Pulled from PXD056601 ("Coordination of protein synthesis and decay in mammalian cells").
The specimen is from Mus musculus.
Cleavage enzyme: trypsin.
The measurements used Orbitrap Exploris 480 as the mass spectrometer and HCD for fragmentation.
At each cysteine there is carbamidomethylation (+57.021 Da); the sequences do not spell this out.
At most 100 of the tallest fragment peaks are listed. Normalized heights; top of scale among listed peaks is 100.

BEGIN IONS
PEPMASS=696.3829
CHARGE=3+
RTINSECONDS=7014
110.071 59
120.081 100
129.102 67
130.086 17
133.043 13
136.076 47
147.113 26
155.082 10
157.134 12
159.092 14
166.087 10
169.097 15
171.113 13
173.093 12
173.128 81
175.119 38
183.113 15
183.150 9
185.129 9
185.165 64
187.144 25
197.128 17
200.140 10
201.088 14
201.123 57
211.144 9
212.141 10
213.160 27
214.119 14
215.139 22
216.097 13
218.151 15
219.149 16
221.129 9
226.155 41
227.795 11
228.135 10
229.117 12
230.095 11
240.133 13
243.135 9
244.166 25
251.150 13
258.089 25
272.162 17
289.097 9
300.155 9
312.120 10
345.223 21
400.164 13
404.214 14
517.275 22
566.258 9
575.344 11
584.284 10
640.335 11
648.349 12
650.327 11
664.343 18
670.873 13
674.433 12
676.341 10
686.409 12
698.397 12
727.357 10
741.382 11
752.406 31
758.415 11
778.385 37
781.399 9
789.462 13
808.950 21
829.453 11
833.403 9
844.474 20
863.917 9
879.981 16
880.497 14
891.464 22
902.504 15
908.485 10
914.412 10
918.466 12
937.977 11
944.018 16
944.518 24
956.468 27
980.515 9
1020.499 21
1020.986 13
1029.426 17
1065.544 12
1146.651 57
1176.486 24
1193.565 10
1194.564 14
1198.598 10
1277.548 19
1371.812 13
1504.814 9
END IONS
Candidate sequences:
  SIALDSEPKPFIDVSVITR	90%
Bond coverage: 8 of 18
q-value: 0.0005
Protein's organism: Mus musculus
Measured neutral mass: 2086.127 Da
Annotation: {"y1 +R": 175.119, "y5": 575.344, "y6 +V": 674.433, "y7 +D": 789.462, "y10 +PFI": 1146.651, "y12 +PK": 1371.812, "y12++": 686.409, "y16++": 908.485, "y17++ +A": 944.018, "b2 +SI": 201.123, "b3 +A": 272.162, "b2-H2O": 183.113, "a2": 173.128, "a3": 244.166, "internal ALD": 300.155, "immonium F": 120.081, "y17++ 13C": 944.518}